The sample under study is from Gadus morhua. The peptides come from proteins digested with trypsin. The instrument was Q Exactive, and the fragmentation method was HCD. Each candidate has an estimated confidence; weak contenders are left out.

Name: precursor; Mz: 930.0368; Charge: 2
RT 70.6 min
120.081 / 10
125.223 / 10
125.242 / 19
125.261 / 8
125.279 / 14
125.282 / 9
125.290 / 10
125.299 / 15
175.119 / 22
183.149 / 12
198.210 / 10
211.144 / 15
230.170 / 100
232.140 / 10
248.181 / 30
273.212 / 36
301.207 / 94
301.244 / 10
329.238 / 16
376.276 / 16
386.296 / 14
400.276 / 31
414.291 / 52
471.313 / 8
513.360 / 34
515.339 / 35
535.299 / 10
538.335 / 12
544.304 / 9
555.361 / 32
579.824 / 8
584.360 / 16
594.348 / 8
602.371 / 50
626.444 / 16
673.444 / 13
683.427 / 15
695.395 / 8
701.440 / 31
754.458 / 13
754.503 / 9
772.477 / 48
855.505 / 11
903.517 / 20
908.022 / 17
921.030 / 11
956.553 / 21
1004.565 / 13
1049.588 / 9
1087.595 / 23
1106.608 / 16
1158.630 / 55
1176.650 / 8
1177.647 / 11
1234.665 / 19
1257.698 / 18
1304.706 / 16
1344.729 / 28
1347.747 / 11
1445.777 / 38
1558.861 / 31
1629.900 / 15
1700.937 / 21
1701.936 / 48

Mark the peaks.
| m/z | ion |
|---|---|
| 175.119 | y1 |
| 183.149 | PL-CO internal |
| 211.144 | PL internal |
| 230.170 | cleaved tag |
| 232.140 | y2 |
| 273.212 | a1 |
| 301.207 | b1 |
| 386.296 | a2 |
| 414.291 | b2 |
| 515.339 | b3 |
| 535.299 | y10-H2O^2 |
| 538.335 | y5-NH3 |
| 544.304 | y10^2 |
| 555.361 | y5 |
| 579.824 | y11^2 |
| 584.360 | b4-H2O |
| 602.371 | b4 |
| 673.444 | a5 |
| 701.440 | b5 |
| 754.458 | y7 |
| 772.477 | b6 |
| 855.505 | y8 |
| 903.517 | b7 |
| 921.030 | precursor-H2O^2 |
| 956.553 | y9 |
| 1004.565 | b8 |
| 1087.595 | y10 |
| 1158.630 | y11 |
| 1176.650 | b10 |
| 1177.647 | b10+i |
| 1257.698 | y12 |
| 1304.706 | b11 |
| 1344.729 | y13 |
| 1445.777 | y14 |
| 1558.861 | y15 |

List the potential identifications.
#1 [+229.1629]-ALTSVAMTTAQPLIGR	0.99

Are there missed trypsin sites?
No, none.

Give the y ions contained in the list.
y1, y2, y5, y7, y8, y9, y10, y11, y12, y13, y14 and y15.